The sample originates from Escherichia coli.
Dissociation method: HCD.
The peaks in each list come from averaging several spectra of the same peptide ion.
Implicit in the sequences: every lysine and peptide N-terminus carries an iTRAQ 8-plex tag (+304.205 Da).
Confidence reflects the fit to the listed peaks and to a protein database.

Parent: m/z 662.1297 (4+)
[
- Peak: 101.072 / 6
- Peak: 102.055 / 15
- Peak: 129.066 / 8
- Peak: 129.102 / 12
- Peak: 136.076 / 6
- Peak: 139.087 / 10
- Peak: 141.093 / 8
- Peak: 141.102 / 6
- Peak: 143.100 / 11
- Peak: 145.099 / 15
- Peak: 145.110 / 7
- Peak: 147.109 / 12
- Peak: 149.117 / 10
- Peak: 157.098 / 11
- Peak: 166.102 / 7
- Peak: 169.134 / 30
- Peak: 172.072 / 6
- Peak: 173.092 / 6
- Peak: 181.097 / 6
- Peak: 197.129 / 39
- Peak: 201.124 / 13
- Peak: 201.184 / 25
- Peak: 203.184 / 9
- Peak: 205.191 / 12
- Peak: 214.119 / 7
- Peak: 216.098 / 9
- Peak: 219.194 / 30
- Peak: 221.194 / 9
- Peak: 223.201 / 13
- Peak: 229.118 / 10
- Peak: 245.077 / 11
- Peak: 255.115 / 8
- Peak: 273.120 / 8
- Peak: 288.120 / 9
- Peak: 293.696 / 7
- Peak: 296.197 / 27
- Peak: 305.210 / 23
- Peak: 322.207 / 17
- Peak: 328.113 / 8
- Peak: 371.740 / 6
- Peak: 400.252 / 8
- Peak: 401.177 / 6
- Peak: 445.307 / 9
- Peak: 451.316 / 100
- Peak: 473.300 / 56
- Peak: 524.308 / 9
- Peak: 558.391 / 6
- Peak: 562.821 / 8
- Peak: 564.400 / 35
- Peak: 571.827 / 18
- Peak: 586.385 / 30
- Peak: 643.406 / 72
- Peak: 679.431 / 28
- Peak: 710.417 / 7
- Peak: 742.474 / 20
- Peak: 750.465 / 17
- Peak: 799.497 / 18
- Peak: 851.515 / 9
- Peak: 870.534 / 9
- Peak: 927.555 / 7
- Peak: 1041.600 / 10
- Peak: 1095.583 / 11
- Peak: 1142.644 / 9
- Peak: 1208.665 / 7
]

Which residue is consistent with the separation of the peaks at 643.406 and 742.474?
The interval measures 99.068 and matches valine (V), residue mass 99.068.

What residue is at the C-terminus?
K (lysine).

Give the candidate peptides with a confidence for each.
  PAIGVGAGNTPVVIDETADIK (prob. 99%)

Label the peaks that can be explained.
y1 (451.316), y2 (564.400), y3 (679.431), y4 (750.465), y5 (851.515), y7 (1095.583), y8 (1208.665), b2 (473.300), b3 (586.385), b4 (643.406), b5 (742.474), b6 (799.497), b7 (870.534), b8 (927.555), b9 (1041.600), b10 (1142.644), a2 (445.307), a3 (558.391), int GA-CO (101.072), int GA (129.066), int GV-CO (129.102), int TA-CO (145.099), int GV (157.098), int PV-CO (169.134), int GN (172.072), int TA (173.092), int PV (197.129), int ID-CO (201.124), int GVG (214.119), int NT (216.098), int ID (229.118), int DE (245.077), int GNT (273.120), int TAD (288.120), int PVV (296.197), int PVVID (524.308), imm E (102.055), tag ion (305.210)

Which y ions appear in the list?
y1, y2, y3, y4, y5, y7 and y8.

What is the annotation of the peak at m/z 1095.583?
The ion observed at m/z 1095.583 is y7. It represents the last 7 residues (DETADIK), charge 1+.

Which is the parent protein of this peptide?
Bifunctional aldehyde-alcohol dehydrogenase AdhE (adhE, P0A9Q7), residues 208 to 228.

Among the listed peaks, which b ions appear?
b2, b3, b4, b5, b6, b7, b8, b9 and b10.